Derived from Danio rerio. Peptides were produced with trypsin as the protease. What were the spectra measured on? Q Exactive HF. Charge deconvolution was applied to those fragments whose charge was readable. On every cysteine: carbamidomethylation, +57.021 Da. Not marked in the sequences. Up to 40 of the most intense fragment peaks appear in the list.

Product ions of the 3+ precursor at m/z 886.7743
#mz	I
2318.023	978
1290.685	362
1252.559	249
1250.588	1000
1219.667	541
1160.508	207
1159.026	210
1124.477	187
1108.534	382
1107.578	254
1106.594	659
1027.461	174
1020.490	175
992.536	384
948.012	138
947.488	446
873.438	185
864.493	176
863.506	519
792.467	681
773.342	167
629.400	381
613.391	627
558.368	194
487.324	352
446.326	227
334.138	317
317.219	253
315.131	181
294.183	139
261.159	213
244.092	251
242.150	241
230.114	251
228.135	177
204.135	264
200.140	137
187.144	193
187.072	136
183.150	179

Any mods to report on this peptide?
No modifications to list.

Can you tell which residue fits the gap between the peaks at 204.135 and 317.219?
gap=113.084; residue=leucine or isoleucine (L/I); residue mass=113.084

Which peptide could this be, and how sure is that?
{"GEFYNESSNLQVAINEAYAAGLIGK": "99%"}

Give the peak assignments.
187.072 b2, 204.135 y2, 242.150 int. AGL, 315.131 int. NEA, 317.219 y3, 334.138 b3, 487.324 y5, 558.368 y6, 629.400 y7, 792.467 y8, 863.506 y9, 992.536 y10, 1106.594 y11, 1219.667 y12, 1290.685 y13